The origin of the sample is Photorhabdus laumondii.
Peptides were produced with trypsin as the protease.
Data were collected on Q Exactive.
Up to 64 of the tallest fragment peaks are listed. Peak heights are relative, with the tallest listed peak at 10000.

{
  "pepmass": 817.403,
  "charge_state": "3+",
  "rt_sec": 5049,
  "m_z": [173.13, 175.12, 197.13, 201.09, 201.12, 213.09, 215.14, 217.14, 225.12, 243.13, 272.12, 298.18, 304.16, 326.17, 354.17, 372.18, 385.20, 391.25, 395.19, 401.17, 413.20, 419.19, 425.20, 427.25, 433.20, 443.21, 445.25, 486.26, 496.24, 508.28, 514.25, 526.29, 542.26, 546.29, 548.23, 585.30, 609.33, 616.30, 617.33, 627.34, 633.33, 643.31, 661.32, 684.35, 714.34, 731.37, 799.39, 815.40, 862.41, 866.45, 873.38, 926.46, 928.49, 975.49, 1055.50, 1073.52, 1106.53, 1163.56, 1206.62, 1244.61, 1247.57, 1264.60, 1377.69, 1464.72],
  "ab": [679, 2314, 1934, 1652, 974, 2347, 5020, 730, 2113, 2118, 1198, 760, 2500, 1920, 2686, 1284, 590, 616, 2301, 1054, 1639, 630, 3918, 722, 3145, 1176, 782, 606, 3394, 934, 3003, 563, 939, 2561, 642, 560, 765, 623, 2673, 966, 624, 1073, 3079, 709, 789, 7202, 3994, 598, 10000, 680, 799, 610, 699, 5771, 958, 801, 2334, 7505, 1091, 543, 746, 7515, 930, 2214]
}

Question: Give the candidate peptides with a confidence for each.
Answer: EIEAAFPDISITGMLMNAIEER
How sure: 0.99

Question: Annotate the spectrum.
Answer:
862.41,y7
1264.60,y11
1163.56,y10
731.37,y6
975.49,y8
215.14,a2
425.20,b4-H2O
496.24,b5-H2O
433.20,y3
661.32,b6
514.25,b5
354.17,b3-H2O
617.33,y5
546.29,y4
304.16,y2
213.09,internal-PD
1106.53,y9
175.12,y1
1464.72,y13
243.13,b2
225.12,b2-H2O
326.17,internal-PDI
201.09,internal-EA
413.20,internal-PDIS
372.18,b3
272.12,internal-EAA
443.21,b4
643.31,b6-H2O
201.12,internal-IS
627.34,internal-PDISIT
1055.50,b10-H2O
1377.69,y12
1073.52,b10
714.34,y6-NH3
1247.57,y11-NH3
173.13,internal-IS-CO
419.19,internal-EAAF
633.33,a6
486.26,a5
385.20,internal-IEAA
526.29,internal-PDISI

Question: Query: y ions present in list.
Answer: y1, y2, y3, y4, y5, y6, y7, y8, y9, y10, y11, y12 and y13.

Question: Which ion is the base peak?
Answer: Identity of m/z 862.41: y7 - the last 7 residues (MNAIEER), charge 1+.

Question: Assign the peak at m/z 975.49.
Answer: mz=975.49; ion=y8; description=the last 8 residues (LMNAIEER), charge 1+